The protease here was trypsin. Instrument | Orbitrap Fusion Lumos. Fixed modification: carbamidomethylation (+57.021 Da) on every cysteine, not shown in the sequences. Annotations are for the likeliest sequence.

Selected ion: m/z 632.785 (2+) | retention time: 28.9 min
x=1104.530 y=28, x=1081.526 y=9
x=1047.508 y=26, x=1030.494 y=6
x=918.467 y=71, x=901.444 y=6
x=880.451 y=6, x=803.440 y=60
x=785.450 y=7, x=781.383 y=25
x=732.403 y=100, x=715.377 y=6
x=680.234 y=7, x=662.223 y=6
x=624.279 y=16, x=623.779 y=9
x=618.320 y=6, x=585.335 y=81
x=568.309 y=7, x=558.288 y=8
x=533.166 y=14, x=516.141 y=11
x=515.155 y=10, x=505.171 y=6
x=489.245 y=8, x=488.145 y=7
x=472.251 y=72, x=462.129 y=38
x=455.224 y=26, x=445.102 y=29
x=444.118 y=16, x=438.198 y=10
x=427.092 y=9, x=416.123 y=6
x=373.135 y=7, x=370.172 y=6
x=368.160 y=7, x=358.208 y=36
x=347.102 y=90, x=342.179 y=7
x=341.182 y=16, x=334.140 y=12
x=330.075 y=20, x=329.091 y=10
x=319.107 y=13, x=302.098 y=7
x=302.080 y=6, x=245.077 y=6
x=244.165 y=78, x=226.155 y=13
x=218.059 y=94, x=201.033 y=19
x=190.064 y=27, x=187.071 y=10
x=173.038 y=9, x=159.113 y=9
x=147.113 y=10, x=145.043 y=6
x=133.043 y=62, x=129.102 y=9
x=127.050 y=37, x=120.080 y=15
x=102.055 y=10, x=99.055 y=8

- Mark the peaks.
  147.113: y1 +K, 244.165: y2 +P, 358.208: y3 +N, 472.251: y4 +N, 585.335: y5 +I, 732.403: y6 +F, 803.440: y7 +A, 918.467: y8 +D, 1047.508: y9 +E, 1104.530: y10 +G, 218.059: b2 +CG, 347.102: b3 +E, 462.129: b4 +D, 533.166: b5 +A, 680.234: b6 +F, 129.102: y1-H2O, 226.155: y2-H2O, 341.182: y3-NH3, 455.224: y4-NH3, 568.309: y5-NH3, 715.377: y6-NH3, 901.444: y8-NH3, 329.091: b3-H2O, 444.118: b4-H2O, 515.155: b5-H2O, 662.223: b6-H2O, 133.043: a1, 190.064: a2, 319.107: a3, 505.171: a5, 623.779: precursor-H2O^2, 187.071: int GE, 245.077: int ED, 302.098: int GED, 334.140: int DAF, 342.179: int INN, 373.135: int GEDA, 489.245: int FINN, 102.055: Imm-E, 120.080: Imm-F

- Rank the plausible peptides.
  CGEDAFINNPK
Estimated confidence: 99%

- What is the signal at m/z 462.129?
  The m/z 462.129 peak is b4, meaning the first 4 residues (CGED), charge 1+.

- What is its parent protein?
  T9SS C-terminal target domain-containing protein (CUB97_06190, A0A2M8M9F7), residues 423 to 433 (not unique: other genes encoding it, 12).